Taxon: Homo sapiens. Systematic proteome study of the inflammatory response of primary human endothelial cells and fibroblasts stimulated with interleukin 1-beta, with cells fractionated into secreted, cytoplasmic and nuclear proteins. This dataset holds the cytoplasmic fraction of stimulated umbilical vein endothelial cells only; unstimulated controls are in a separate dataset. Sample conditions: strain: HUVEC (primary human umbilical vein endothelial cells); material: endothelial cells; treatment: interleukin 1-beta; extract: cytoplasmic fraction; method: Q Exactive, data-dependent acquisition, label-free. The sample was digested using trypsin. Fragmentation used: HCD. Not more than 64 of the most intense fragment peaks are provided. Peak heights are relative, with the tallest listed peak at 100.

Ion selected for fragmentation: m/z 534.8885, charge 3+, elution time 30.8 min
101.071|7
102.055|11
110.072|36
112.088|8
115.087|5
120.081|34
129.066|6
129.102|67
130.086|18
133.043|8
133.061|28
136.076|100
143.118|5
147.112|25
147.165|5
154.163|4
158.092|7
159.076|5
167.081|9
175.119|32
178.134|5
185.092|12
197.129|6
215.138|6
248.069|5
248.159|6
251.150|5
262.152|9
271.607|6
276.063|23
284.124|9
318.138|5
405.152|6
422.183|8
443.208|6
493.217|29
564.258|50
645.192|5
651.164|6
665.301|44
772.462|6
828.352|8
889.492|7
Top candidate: DC[+57.0215]VSPSEYTAAC[+57.0215]SR (very high)
Mods: carbamidomethylation on C2 and carbamidomethylation on C12 | Intensity explained: 53% | Backbone bonds with an ion: 8 of 13 | Protein match: Vacuolar protein sorting-associated protein 28 homolog (VPS28, Q9UK41) | Taxon: Homo sapiens | Observed mass: 1601.644 Da
Ions assigned: 102.055 immonium E | 112.088 immonium R-NH3 | 133.043 immonium C(cam) | 136.076 immonium Y | 158.092 y1-NH3 | 167.081 int(SP-H2O) | 175.119 y1 | 185.092 int(SP) | 248.069 a2 | 262.152 y2 | 276.063 b2 | 405.152 y3-NH3 | 422.183 y3 | 493.217 y4 | 564.258 y5 | 665.301 y6 | 828.352 y7